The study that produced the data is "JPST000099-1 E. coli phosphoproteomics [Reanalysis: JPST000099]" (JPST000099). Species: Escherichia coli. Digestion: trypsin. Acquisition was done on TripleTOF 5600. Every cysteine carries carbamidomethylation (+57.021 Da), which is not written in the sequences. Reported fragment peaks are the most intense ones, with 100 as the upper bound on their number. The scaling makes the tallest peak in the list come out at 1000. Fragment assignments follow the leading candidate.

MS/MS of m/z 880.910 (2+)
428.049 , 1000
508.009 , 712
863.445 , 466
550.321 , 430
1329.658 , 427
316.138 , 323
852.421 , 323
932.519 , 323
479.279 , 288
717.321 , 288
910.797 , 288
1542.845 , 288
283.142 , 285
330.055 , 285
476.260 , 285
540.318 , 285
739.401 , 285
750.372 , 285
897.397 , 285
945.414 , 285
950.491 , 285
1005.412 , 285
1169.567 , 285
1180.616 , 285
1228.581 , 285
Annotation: 750.372: y7 | 863.445: y8 | 950.491: y9 | 1228.581: y11 | 1329.658: y12
Call: MNADTDYSIAEAAFNK
Reliability: good, 90%
Modified residues: none | Share of listed intensity explained: 20% | Backbone bonds with an ion: 5 of 15 | Neutral mass: 1759.805 Da